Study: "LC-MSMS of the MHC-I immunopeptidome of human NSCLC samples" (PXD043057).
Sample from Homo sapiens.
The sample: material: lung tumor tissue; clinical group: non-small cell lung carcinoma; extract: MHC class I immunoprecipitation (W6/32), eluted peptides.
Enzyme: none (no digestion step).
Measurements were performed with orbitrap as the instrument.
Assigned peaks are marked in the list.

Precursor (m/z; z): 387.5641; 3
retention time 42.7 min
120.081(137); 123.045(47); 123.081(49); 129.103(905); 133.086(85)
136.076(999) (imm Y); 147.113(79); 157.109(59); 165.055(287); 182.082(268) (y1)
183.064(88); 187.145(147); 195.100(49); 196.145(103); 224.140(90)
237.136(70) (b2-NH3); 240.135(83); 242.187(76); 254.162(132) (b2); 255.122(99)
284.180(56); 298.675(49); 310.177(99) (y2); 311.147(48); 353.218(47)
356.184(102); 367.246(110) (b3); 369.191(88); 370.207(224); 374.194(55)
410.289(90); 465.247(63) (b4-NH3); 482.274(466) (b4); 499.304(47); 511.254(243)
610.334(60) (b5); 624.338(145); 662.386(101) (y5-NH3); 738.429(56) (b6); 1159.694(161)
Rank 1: RPLDQKLKY
ID confidence: near certain
PTMs: none | Elemental formula: C53H89N15O14 | Calculated monoisotopic mass: 1159.6713 Da | Precursor error: -0.7 ppm | Explained intensity: 39% | Cleavages seen: 7 of 8 | Residues the ladder does not order: R1-P2